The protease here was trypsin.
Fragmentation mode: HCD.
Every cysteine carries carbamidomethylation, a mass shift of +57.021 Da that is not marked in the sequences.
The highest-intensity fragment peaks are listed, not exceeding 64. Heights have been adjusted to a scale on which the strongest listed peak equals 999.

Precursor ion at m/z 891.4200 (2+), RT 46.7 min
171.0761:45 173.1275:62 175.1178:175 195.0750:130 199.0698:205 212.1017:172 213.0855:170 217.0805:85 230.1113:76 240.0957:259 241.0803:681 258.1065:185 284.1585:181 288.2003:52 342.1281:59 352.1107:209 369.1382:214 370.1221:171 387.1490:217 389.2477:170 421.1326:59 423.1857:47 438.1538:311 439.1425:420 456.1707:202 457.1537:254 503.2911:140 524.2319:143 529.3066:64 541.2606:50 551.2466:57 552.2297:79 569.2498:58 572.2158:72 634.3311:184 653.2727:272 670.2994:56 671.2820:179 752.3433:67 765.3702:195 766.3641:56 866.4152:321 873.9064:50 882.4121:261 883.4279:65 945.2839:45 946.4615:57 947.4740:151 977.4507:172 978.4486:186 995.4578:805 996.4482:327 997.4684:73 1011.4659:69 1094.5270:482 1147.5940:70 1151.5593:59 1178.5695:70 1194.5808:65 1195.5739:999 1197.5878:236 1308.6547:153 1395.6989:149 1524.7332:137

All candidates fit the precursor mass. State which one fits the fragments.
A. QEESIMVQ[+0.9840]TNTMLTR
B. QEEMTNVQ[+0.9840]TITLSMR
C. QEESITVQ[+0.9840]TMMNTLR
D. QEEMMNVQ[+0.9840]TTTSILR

Which one? C, QEESITVQ[+0.9840]TMMNTLR.

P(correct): 99%
Fragment assignments: {"y10": 1195.57, "y8": 995.46, "b2-NH3": 241.08, "y9": 1094.53, "y7": 866.42, "precursor-H2O(2+)": 882.41, "b2-H2O": 240.10, "b4-NH3": 457.15, "b3": 387.15, "b3-H2O": 369.14, "internal-ES-H2O": 199.07, "b4-H2O": 456.17, "y6": 765.37, "y8-H2O iso1": 978.45, "b2": 258.11, "y5": 634.33, "b6-NH3": 671.28, "y1": 175.12, "y8-H2O": 977.45, "b3-NH3": 370.12, "y3": 389.25, "y11": 1308.65, "y12": 1395.70, "y4": 503.29, "y13": 1524.73, "internal-ES": 217.08, "a2": 230.11, "b5-H2O": 569.25, "b6-H2O": 670.30, "y2": 288.20}